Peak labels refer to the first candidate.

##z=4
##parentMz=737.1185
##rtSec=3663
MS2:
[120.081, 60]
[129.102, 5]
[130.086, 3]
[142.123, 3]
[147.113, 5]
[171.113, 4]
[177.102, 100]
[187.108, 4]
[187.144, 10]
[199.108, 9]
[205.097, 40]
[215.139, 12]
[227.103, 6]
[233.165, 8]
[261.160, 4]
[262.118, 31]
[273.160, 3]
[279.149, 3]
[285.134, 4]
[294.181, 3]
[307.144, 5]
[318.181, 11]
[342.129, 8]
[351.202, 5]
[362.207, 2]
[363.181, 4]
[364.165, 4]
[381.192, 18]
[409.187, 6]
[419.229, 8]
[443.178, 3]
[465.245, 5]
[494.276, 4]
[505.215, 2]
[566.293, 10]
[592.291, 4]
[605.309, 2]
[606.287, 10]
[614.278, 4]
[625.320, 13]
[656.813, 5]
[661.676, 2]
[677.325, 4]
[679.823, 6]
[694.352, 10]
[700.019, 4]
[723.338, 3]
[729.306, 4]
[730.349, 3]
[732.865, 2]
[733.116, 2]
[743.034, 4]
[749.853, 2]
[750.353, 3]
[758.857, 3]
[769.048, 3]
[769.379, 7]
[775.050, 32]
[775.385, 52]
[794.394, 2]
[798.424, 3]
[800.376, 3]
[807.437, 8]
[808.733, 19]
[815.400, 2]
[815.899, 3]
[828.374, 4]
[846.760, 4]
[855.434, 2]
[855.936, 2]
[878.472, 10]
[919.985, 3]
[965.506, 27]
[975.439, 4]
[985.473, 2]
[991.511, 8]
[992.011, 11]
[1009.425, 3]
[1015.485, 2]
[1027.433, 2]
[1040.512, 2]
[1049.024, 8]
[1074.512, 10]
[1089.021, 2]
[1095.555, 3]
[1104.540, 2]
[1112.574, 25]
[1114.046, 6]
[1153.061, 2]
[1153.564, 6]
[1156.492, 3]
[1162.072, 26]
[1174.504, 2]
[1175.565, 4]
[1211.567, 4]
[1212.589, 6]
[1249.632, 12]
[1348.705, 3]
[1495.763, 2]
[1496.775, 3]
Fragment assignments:
147.113,y1+ +K
294.181,y2+ +F
351.202,y3+ +G
465.245,y4+ +N
566.293,y5+ +T
694.352,y6+ +Q
807.437,y7+ +I
878.472,y8+ +A
965.506,y9+ +S
1112.574,y10+ +F
1249.632,y11+ +H
625.320,y11++
1348.705,y12+ +V
1495.763,y13+ +F
855.434,y15++ +DV
991.511,y18++ +GSK
1049.024,y19++ +D
1162.072,y21++ +PE
775.050,y21+++
1212.589,y22++ +T
808.733,y22+++
205.097,b2+ +GF
262.118,b3+ +G
409.187,b4+ +F
129.102,y1-H2O+
130.086,y1-NH3+
677.325,y6-NH3+
1095.555,y10-NH3+
1040.512,y19-NH3++
1104.540,y20-H2O++
1153.061,y21-H2O++
1153.564,y21-NH3++
605.309,b6-H2O+
177.102,a2+
381.192,a4+
732.865,p-NH3++++
171.113,int. TP-CO
187.144,int. IT-CO
199.108,int. TP
215.139,int. IT
227.103,int. PE
233.165,int. FI-CO
261.160,int. FI
285.134,int. HF
318.181,int. GFI
342.129,int. PED
362.207,int. FIT
419.229,int. GFIT
443.178,int. TPED
614.278,int. PEDGSK
120.081,immonium F
733.116,p-NH3++++ isotope
775.385,y21+++ isotope
855.936,y15++ isotope
992.011,y18++ isotope
1496.775,y13+ isotope
Peptide candidates:
1. GFGFITPEDGSKDVFVHFSAIQTNGFK [0.99]
Elemental formula: C137H197N33O40; Cleavages seen: 21 of 26; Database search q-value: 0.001; Protein: Cold shock-like protein CspE (cspE, P0A974); Taxon: Escherichia coli; Observed mass: 2944.445 Da

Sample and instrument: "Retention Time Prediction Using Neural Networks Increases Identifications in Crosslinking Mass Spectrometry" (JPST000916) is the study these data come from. Sample source (organism): Escherichia coli. Conditions of this sample: material: Fanconi anaemia monoubiquitin ligase complex; extract: SCX fractionation; fraction: SCX 16. The proteins had been digested by trypsin. Note that the instrument was Q Exactive.